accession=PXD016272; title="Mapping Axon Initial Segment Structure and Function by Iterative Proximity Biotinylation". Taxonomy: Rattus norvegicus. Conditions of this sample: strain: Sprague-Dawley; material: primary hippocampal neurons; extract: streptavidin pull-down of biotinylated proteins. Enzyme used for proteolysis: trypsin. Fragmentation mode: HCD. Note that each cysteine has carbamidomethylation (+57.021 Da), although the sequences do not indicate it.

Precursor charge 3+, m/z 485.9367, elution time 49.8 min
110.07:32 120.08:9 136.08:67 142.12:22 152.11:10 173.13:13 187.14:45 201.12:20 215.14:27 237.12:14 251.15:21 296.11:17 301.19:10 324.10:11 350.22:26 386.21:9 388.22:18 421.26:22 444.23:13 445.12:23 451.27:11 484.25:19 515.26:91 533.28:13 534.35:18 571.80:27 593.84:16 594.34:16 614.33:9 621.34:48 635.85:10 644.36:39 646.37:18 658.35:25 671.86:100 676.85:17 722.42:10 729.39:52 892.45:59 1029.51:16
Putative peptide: LTVLHYAGNVSGPK
Probability correct: 0.99
Alternatives: none
PTMs: none
Formula: C66H106N18O19
Calculated mass: 1454.7882 Da
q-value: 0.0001
From protein: Ankyrin 3 (Ank3, A0ABK0M8U1)
Protein positions: 2493-2506
Taxon: Rattus norvegicus
Residues whose order the peaks leave open: G8-V10, G12-K14
Assigned peaks:
110.07 32 imm. H
120.08 9 unknown
136.08 67 imm. Y
142.12 22 unknown
152.11 10 unknown
173.13 13 int. TV-CO
187.14 45 a2+
201.12 20 int. TV
215.14 27 b2+
237.12 14 unknown
251.15 21 int. LH
296.11 17 unknown
301.19 10 y3+
324.10 11 unknown
350.22 26 int. VLH
386.21 9 unknown
388.22 18 y4+
421.26 22 unknown
444.23 13 unknown
445.12 23 unknown
451.27 11 int. TVLH
484.25 19 unknown
515.26 91 y10++
533.28 13 unknown
534.35 18 unknown
571.80 27 y11++
593.84 16 unknown
594.34 16 unknown
614.33 9 unknown
621.34 48 y12++
635.85 10 unknown
644.36 39 unknown
646.37 18 unknown
658.35 25 y7+
671.86 100 y13++
676.85 17 unknown
722.42 10 unknown
729.39 52 y8+
892.45 59 y9+
1029.51 16 y10+